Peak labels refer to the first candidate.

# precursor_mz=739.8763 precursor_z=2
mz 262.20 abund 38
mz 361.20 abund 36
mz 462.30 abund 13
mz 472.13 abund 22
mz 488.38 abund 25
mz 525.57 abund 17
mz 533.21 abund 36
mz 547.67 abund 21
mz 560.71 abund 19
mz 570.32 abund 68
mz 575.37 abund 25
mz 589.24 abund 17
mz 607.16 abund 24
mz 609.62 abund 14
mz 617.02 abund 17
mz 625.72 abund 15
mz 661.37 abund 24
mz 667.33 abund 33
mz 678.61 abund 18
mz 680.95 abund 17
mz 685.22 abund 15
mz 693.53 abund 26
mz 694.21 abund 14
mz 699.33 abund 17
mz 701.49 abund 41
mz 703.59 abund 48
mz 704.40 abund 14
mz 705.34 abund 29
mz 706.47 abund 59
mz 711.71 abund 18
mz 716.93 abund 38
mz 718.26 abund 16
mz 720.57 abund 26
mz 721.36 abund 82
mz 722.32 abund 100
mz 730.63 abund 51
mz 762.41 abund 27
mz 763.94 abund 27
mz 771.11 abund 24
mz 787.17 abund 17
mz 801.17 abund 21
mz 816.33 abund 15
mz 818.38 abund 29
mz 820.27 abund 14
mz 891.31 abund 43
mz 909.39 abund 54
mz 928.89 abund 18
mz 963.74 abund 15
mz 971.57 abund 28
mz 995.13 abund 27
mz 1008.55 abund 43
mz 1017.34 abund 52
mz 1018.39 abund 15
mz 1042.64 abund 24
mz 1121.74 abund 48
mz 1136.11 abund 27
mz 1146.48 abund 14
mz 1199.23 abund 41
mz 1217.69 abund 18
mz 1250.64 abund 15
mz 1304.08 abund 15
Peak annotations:
ion	m/z
y2+	262.20
y3+	361.20
y4+	462.30
y5+	533.21
b5+	570.32
y11++	625.72
y6+	661.37
b6-H2O+	699.33
prec-H2O++	730.63
y7+	762.41
b7+	818.38
y8+	909.39
y9+	1008.55
b9+	1017.34
b9+ 13C	1018.39
y10+	1121.74
b11+	1217.69
y11+	1250.64
Match: DIELVM(+15.99)TQATVSR 99%
Molecular formula: C61H107N17O23S; Error: -4.5 ppm; Matched intensity: 34%; Bonds covered: 10 of 12; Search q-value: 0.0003; Observed mass: 1477.738 Da; Order taken from the database: D1-I2, S12-R13

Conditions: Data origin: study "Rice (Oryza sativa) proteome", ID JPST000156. The sample was taken from Oryza sativa. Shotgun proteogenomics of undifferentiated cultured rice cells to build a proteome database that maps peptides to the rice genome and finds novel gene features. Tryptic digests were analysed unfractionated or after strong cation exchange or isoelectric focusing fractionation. Sample conditions: material: undifferentiated cultured cells; extract: tryptic digest; fraction: IEF fraction 1. The digest was prepared with trypsin. The instrument used was LTQ Orbitrap. Fragments were measured at unit resolution, so match them within 0.5 m/z.